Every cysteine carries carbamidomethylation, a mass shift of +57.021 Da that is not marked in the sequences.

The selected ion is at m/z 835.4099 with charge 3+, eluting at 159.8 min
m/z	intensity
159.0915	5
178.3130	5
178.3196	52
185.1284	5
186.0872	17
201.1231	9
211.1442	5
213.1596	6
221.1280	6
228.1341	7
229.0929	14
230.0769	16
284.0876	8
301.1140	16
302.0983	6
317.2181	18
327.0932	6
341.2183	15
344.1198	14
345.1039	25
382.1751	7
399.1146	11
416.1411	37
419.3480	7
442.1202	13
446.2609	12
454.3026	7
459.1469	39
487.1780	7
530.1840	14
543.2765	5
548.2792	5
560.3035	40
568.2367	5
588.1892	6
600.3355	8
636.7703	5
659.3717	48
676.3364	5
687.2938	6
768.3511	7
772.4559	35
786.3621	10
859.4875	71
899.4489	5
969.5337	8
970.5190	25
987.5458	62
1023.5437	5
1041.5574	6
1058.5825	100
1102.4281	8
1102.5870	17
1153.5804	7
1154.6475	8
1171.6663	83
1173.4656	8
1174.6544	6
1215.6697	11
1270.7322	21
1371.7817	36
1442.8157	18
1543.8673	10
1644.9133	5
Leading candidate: [Carbamyl]-ANDDAGDGTTTATVLAQSIVNEGLK
Est. probability: 0.75
Runners-up: none in contention
Matched peaks:
159.0915	5	n/a
178.3130	5	n/a
178.3196	52	n/a
185.1284	5	internal LA
186.0872	17	n/a
201.1231	9	internal TV
211.1442	5	n/a
213.1596	6	internal VL
221.1280	6	n/a
228.1341	7	n/a
229.0929	14	b2+
230.0769	16	internal ND
284.0876	8	n/a
301.1140	16	internal NEG
302.0983	6	internal DDA
317.2181	18	y3+
327.0932	6	b3-NH3+
341.2183	15	n/a
344.1198	14	b3+
345.1039	25	internal NDD
382.1751	7	n/a
399.1146	11	n/a
416.1411	37	internal NDDA
419.3480	7	n/a
442.1202	13	b4-NH3+
446.2609	12	y4+
454.3026	7	n/a
459.1469	39	b4+
487.1780	7	n/a
530.1840	14	b5+
543.2765	5	y5-NH3+
548.2792	5	n/a
560.3035	40	y5+
568.2367	5	n/a
588.1892	6	n/a
600.3355	8	n/a
636.7703	5	n/a
659.3717	48	y6+
676.3364	5	n/a
687.2938	6	n/a
768.3511	7	n/a
772.4559	35	y7+
786.3621	10	n/a
859.4875	71	y8+
899.4489	5	n/a
969.5337	8	y9-H2O+
970.5190	25	y9-NH3+
987.5458	62	y9+
1023.5437	5	y21++
1041.5574	6	y10-NH3+
1058.5825	100	y10+
1102.4281	8	n/a
1102.5870	17	n/a
1153.5804	7	n/a
1154.6475	8	y11-NH3+
1171.6663	83	y11+
1173.4656	8	n/a
1174.6544	6	n/a
1215.6697	11	n/a
1270.7322	21	y12+
1371.7817	36	y13+
1442.8157	18	y14+
1543.8673	10	y15+
1644.9133	5	y16+

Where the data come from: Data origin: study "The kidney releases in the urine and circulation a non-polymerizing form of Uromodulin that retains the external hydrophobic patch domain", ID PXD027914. Conditions of this sample: organism: Homo sapiens; method: Orbitrap Fusion Lumos, trypsin digest, EThcD. Proteolysis was carried out with trypsin. The experiment used HCD for fragmentation.